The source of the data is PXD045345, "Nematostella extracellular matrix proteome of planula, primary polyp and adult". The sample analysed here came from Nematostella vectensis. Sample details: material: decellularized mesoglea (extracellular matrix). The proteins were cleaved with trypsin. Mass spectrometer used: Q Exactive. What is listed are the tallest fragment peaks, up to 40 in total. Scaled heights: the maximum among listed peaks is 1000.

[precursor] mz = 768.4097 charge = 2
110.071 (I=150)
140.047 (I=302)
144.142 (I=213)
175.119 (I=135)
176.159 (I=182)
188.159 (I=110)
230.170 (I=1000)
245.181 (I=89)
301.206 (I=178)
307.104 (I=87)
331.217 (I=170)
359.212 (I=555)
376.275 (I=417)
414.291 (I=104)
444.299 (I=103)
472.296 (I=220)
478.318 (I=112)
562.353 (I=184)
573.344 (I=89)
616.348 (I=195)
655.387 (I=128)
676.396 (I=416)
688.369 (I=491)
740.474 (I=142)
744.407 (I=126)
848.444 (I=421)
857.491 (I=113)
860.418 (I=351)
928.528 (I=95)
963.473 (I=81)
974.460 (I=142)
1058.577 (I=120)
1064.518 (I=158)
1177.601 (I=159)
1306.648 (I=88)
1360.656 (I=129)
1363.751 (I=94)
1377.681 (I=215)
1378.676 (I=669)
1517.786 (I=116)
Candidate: [TMT6plex]-EITDGDNWK[TMT6plex]
Probability correct: 99%
Molecular formula: C62[13C]8H108N14[15N]2O22; Precursor mass error: +1.0 ppm; Intensity explained: 56%; Bonds covered: 7 of 8; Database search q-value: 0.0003; Taxon: Nematostella vectensis
Peak identities: whole tag = 230.170 | b1 = 359.212 | b4 = 688.369 | y5 = 848.444 | y1 = 376.275 | y3 = 676.396 | b6 = 860.418 | b2 = 472.296 | y2 = 562.353 | a1 = 331.217 | y8 = 1177.601 | y7 = 1064.518 | b7 = 974.460 | a2 = 444.299 | b3 = 573.344 | y6 = 963.473